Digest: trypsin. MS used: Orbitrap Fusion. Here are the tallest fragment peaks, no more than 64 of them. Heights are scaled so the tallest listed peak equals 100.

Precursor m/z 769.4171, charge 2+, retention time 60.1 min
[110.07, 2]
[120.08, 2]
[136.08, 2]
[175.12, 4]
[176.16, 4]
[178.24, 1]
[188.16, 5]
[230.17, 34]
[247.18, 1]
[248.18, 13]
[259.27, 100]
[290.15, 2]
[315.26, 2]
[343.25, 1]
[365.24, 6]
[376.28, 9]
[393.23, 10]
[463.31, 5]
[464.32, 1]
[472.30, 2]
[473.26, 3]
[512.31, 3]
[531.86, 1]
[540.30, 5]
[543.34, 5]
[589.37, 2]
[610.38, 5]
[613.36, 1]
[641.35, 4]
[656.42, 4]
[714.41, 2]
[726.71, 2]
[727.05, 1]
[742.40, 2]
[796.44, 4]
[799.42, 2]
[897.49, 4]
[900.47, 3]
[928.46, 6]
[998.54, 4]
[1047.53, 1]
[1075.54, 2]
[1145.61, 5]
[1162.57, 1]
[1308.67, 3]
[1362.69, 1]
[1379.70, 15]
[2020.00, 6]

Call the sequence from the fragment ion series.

The neutral mass of the precursor (m/z 769.4171, 2+) is 1536.820 Da.

y ladder, read from the C-terminal end, beginning with water plus a proton (19.018):
y1 376.28: +357.26 = K(+229.16)
y2 463.31: +87.03 = S
y3 610.38: +147.07 = F
y ion 796.44: +186.06 = a gap (could be W, or A + D, or E + G, in either order)
y ion 897.49: +101.05 = T
y ion 998.54: +101.05 = T
y ion 1145.61: +147.07 = F
From the last y ion to the intact peptide (MH+): 392.22 = Y with the terminal +229.16

Take a proton (1.007) as the start and read the b series from the N-terminus:
b1 393.23: +392.22 = Y with the terminal +229.16
b2 540.30: +147.07 = F
b3 641.35: +101.05 = T
b4 742.40: +101.05 = T
b5 799.42: +57.02 = G
b6 928.46: +129.04 = E
b7 1075.54: +147.08 = F
b8 1162.57: +87.03 = S
MH+ - H2O - last b ion: 357.25 = K(+229.16)

The spectrum matches [TMT6plex]-YFTTGEFSK[TMT6plex], whose calculated mass is 1536.823 Da.

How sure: 99%
Fragment annotation: imm. F = 120.08, imm. Y = 136.08, cleaved tag = 230.17, a1 = 365.24, y1 = 376.28, b1 = 393.23, y2 = 463.31, a2 = 512.31, b2 = 540.30, y3 = 610.38, a3 = 613.36, b3 = 641.35, a4 = 714.41, b4 = 742.40, y5 = 796.44, b5 = 799.42, y6 = 897.49, a6 = 900.47, b6 = 928.46, y7 = 998.54, b7 = 1075.54, y8 = 1145.61, b8 = 1162.57